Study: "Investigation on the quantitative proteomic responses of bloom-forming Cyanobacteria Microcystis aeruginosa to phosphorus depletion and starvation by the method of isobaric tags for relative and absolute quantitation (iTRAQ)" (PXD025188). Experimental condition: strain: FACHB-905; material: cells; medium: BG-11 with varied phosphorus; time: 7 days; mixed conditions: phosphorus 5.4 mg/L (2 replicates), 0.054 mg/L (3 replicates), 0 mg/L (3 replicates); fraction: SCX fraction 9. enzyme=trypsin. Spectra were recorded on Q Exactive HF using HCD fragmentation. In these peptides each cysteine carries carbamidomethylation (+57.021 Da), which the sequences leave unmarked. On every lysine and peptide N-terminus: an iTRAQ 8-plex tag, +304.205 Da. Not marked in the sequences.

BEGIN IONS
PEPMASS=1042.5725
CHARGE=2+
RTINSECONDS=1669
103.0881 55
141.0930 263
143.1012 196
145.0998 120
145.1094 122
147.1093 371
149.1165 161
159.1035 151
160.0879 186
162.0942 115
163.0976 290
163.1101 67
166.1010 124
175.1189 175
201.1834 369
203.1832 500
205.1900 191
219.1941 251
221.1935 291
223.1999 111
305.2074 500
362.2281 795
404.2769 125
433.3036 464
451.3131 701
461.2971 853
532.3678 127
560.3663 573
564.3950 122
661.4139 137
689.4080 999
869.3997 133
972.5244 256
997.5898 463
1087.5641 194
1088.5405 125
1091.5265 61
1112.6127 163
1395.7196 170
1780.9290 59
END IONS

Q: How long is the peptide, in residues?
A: Peptide length = 14 residues.

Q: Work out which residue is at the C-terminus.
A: Lysine (K).

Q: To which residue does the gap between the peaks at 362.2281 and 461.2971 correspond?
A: The gap comes to 99.0690. The residue that fits is valine (V), residue mass 99.0684.

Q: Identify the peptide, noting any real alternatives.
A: GVVEPADDGFTQIK
Match confidence: almost certain

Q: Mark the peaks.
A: 451.31 y1, 564.40 y2, 997.59 y6, 1112.61 y7, 1395.72 y10, 362.23 b1, 461.30 b2, 560.37 b3, 689.41 b4, 972.52 b7, 1087.56 b8, 433.30 a2, 532.37 a3, 661.41 a4, 305.21 tag ion

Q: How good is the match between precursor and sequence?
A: Since the calculated m/z is 1042.5778, the error works out to -5.1 ppm.

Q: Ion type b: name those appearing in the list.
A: b1, b2, b3, b4, b7 and b8.